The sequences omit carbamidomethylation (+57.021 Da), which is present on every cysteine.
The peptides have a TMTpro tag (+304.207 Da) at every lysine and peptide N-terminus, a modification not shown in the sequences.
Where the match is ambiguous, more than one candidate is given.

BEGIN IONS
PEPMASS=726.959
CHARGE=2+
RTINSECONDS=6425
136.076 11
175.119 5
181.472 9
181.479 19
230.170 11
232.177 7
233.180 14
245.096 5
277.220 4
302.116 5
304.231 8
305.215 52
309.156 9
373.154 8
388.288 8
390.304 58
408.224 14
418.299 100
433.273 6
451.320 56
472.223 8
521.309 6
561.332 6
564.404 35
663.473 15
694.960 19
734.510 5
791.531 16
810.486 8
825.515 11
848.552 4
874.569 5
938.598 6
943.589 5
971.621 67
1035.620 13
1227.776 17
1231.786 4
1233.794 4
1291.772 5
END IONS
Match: LPM[Oxidation]GAVIK (99%)
Modifications: oxidation on M3
Calculated monoisotopic mass: 1451.9031 Da
Explained intensity: 72%
Backbone bonds with an ion: 6 of 7
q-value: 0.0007
Residues the ladder does not order: P2-M3
Peak assignments:
451.32: y1
564.40: y2
663.47: y3
734.51: y4
791.53: y5
1035.62: y7
418.30: b1
874.57: y6-CH4SO
971.62: y7-CH4SO
825.52: b6-CH4SO
938.60: b7-CH4SO
390.30: a1
694.96: p-CH4SO++
245.10: int(PM[Oxidation])
302.12: int(PM[Oxidation]G)
373.15: int(PM[Oxidation]GA)
472.22: int(PM[Oxidation]GAV)
305.22: intact tag

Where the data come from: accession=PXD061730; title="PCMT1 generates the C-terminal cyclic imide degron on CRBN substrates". Organisms in this study: Homo sapiens and Mus musculus. Sample details: run type: fraction series; material: hippocampus; tmt channels: wild type and Crbn knockout mice (4 each); fraction: 10. enzyme=trypsin. Precursors were fragmented using HCD; instrument: Orbitrap Eclipse.